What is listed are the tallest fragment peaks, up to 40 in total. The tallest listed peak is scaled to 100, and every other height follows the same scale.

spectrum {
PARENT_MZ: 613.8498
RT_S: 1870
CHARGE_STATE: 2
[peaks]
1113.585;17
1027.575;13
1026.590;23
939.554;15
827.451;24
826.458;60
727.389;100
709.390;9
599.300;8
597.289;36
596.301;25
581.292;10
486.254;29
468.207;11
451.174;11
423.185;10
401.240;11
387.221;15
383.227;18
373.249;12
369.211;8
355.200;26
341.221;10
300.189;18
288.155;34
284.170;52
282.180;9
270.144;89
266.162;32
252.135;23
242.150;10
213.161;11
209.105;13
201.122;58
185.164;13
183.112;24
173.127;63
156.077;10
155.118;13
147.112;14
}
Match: LSSLVIQMAHK
Match probability: 99%
Runners-up: none found
Elemental formula: C54H95N15O15S | Calculated mass: 1225.6853 Da | Mass error: -0.2 ppm | Cleavages seen: 7 of 10 | Order taken from the database: L1-S2, I6-Q7, M8-A9
Peaks accounted for:
- y1, 147.112
- a2, 173.127
- b2-H2O, 183.112
- int LV-CO, 185.164
- b2, 201.122
- int AH, 209.105
- int LV, 213.161
- int IQ, 242.150
- y2-H2O, 266.162
- b3-H2O, 270.144
- int SLV-H2O, 282.180
- y2, 284.170
- b3, 288.155
- int SLV, 300.189
- b4-H2O, 383.227
- int SSLV, 387.221
- b4, 401.240
- y4, 486.254
- y5-NH3, 597.289
- y6, 727.389
- y7, 826.458
- y8, 939.554
- y9, 1026.590

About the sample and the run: The sample was taken from Homo sapiens. Conditions of this sample: material: spermatozoa; clinical group: healthy normozoospermic fertile. Proteins were digested with trypsin. Measurements were performed with Q Exactive HF as the instrument.